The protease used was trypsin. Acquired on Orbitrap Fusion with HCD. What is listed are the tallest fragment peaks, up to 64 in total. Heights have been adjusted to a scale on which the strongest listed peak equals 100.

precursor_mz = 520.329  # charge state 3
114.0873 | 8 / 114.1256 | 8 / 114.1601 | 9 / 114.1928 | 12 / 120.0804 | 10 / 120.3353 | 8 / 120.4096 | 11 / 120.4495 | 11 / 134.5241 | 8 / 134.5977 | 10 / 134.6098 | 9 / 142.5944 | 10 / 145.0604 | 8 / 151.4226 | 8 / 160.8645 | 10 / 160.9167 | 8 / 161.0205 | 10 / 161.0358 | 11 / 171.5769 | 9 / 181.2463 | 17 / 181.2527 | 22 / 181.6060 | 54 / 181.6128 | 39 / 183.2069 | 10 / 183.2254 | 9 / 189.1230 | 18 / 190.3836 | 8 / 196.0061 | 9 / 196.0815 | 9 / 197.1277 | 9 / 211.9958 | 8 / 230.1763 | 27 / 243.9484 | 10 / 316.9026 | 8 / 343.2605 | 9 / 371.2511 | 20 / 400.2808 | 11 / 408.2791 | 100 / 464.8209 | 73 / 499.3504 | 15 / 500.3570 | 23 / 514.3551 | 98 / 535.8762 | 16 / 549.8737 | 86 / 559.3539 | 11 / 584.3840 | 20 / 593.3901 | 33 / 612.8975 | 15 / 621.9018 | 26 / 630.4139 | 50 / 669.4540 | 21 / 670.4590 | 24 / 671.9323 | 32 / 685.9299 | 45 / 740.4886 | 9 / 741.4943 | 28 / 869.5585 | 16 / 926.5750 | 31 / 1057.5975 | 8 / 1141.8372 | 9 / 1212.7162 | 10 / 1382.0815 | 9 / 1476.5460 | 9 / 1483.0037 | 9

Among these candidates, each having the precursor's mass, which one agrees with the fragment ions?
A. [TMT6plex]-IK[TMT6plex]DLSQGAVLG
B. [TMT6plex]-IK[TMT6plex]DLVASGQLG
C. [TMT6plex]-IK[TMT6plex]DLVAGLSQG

(B)

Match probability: 99%
Peak annotations: 189.1230 = y2 | 343.2605 = b1 | 408.2791 = b3 2+ | 464.8209 = b4 2+ | 514.3551 = b5 2+ | 549.8737 = b6 2+ | 593.3901 = b7 2+ | 621.9018 = b8 2+ | 685.9299 = b9 2+ | 584.3840 = b7-H2O 2+ | 612.8975 = b8-H2O 2+